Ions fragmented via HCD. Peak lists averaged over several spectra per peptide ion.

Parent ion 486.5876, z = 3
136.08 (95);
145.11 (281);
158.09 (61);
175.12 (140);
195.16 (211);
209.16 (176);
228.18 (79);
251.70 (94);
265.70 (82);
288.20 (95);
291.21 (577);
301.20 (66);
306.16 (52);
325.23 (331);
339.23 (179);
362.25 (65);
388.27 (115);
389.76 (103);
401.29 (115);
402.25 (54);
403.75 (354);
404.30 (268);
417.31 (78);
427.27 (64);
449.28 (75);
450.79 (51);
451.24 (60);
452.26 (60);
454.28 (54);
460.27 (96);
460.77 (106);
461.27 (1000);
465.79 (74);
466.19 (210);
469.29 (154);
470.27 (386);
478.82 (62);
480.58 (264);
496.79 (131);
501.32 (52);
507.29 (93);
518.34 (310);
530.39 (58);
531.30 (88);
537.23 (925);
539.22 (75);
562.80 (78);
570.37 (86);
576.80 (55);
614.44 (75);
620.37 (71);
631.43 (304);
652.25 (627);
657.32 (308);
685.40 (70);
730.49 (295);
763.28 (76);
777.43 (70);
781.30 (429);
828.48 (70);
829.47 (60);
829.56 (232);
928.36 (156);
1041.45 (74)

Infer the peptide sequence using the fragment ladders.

The precursor has m/z 486.5876 and charge 3+, which gives a neutral mass of 1456.741 Da.

We read the y series from the C-terminus, starting from water plus a proton (19.018):
y1 175.12: +156.10 = R
y2 306.16: +131.04 = M
y ion 466.19: +160.03 = a gap that could be C + G
y ion 537.23: +71.04 = A
y ion 652.25: +115.02 = D
y ion 781.30: +129.05 = E
y ion 928.36: +147.06 = F
y ion 1041.45: +113.09 = L/I
Subtracting the last y ion from MH+: 416.30 = K(+144.10) with the terminal +144.10

b ladder, read from the N-terminal end, beginning with a proton (1.007):
b1 417.31: +416.30 = K(+144.10) with the terminal +144.10
b2 530.39: +113.08 = L/I

That gives [+144.1021]-K[+144.1021]LFEDA<gap 160.03>MR; these steps do not settle the rest. Leu and Ile weigh the same, so both are written L.

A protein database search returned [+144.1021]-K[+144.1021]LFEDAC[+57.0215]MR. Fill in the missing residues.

C[+57.0215] accounts for the 160.03 gap (calc. 160.031).
Whole peptide: calculated 1456.741 Da, measured 1456.741.

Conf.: 99%
Peak assignments: 145.11 intact tag | 158.09 y1-NH3+ | 175.12 y1+ | 209.16 b1++ | 265.70 b2++ | 306.16 y2+ | 339.23 b3++ | 403.75 b4++ | 417.31 b1+ | 452.26 b5-H2O++ | 461.27 b5++ | 466.19 y3+ | 480.58 p-H2O+++ | 496.79 b6++ | 530.39 b2+ | 537.23 y4+ | 576.80 b7++ | 652.25 y5+ | 763.28 y6-H2O+ | 781.30 y6+ | 928.36 y7+ | 1041.45 y8+